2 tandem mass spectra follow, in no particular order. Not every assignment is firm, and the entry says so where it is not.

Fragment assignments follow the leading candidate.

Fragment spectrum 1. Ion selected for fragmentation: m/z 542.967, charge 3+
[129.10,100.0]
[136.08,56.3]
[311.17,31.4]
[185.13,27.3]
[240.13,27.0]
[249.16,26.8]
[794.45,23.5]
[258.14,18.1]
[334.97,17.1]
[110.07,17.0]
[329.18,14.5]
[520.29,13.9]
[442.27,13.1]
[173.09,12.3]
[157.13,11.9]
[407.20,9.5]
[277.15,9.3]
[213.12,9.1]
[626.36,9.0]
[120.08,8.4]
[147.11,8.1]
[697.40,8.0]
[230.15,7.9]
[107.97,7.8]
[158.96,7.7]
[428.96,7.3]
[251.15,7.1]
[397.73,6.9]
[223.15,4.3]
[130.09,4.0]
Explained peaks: 110.07 immonium H; 129.10 a1; 130.09 y1-NH3; 136.08 immonium Y; 147.11 y1; 157.13 int(AI-CO); 173.09 int(TA); 185.13 int(AI); 223.15 int(HL-CO); 230.15 a2; 240.13 b2-H2O; 249.16 int(IY-CO); 251.15 int(HL); 258.14 b2; 277.15 int(IY); 311.17 b3-H2O; 329.18 b3; 397.73 y7++; 407.20 int(PATH); 442.27 b4; 520.29 int(PATHL); 626.36 y5; 697.40 y6; 794.45 y7
Putative peptide: (+57.02)-VTAIYIDPATHLQK, fair
Neutral mass: 1625.879 Da

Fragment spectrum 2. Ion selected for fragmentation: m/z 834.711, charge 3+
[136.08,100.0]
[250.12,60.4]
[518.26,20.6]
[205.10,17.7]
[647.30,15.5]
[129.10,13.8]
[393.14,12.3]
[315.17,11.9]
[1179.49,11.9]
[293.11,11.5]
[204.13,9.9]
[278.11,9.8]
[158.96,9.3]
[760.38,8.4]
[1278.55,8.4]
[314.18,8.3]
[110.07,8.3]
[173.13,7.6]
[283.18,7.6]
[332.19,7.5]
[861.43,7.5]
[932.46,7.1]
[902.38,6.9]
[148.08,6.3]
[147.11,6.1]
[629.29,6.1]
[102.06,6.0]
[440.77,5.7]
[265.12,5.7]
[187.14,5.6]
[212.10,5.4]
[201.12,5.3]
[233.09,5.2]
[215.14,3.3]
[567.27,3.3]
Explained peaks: 102.06 immonium E; 110.07 immonium H; 129.10 y1-H2O; 136.08 immonium Y; 147.11 y1; 187.14 int(TL-CO); 204.13 y2; 215.14 int(TL); 250.12 a2; 265.12 int(YE-CO); 278.11 b2; 293.11 int(YE); 314.18 y3-H2O; 315.17 y3-NH3; 332.19 y3; 393.14 b3; 518.26 y5; 567.27 int(PHFQG); 629.29 y6-H2O; 647.30 y6; 760.38 y7; 861.43 y8; 932.46 y9; 1179.49 b10; 1278.55 b11
Putative peptide: (+57.02)-GYDYGPHFQGVYEATLEGEQGK, fair
Neutral mass: 2501.111 Da

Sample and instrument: The sample comes from Rattus norvegicus. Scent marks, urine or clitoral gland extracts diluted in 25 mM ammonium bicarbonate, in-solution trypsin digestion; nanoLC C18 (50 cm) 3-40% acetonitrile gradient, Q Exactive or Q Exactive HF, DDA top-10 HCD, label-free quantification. Experimental condition: method: nanoLC-MS/MS, data-dependent acquisition, label-free. Enzyme: trypsin.